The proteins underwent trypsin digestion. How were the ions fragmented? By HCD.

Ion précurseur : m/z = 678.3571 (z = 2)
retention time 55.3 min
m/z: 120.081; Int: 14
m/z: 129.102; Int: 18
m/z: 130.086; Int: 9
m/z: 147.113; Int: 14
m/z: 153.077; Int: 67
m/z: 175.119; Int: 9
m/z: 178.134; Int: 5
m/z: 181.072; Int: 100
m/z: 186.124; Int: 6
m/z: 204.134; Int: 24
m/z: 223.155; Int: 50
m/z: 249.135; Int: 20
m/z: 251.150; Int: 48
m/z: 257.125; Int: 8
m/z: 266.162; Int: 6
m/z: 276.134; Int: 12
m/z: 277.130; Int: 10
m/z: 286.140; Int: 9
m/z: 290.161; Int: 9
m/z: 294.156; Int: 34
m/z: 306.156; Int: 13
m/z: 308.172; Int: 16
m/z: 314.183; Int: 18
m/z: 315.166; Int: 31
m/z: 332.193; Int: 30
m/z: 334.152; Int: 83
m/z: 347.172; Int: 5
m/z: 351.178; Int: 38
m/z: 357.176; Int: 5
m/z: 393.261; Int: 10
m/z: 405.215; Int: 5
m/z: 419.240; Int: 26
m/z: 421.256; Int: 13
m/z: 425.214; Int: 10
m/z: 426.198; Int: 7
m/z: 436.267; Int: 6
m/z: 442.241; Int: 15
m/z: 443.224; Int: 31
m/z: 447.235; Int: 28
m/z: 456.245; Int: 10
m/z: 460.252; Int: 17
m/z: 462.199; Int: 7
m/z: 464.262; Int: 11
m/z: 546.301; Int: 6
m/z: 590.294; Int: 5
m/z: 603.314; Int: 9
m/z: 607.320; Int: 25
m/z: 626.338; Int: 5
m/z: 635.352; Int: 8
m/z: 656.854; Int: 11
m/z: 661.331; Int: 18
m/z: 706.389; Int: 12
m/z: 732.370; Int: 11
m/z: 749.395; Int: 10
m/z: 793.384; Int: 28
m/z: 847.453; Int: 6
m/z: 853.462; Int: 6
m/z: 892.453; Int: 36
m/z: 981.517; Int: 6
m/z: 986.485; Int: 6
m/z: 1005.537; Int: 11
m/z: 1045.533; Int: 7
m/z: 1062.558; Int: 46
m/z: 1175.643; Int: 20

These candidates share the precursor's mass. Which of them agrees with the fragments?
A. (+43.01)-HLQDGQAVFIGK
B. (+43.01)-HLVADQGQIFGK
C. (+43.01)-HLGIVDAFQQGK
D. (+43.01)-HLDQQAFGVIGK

C, which is (+43.01)-HLGIVDAFQQGK.

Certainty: very high, 99%
Ions assigned:
- 147.113: y1+
- 204.134: y2+
- 332.193: y3+
- 460.252: y4+
- 607.320: y5+
- 793.384: y7+
- 892.453: y8+
- 1005.537: y9+
- 1062.558: y10+
- 1175.643: y11+
- 181.072: b1+
- 294.156: b2+
- 351.178: b3+
- 464.262: b4+
- 749.395: b7+
- 129.102: y1-H2O+
- 130.086: y1-NH3+
- 186.124: y2-H2O+
- 314.183: y3-H2O+
- 315.166: y3-NH3+
- 442.241: y4-H2O+
- 443.224: y4-NH3+
- 590.294: y5-NH3+
- 661.331: y6-NH3+
- 1045.533: y10-NH3+
- 153.077: a1+
- 266.162: a2+
- 436.267: a4+
- 257.125: int QQ
- 276.134: int FQ
- 286.140: int VDA
- 347.172: int AFQ
- 462.199: int DAFQ
- 120.081: Imm-F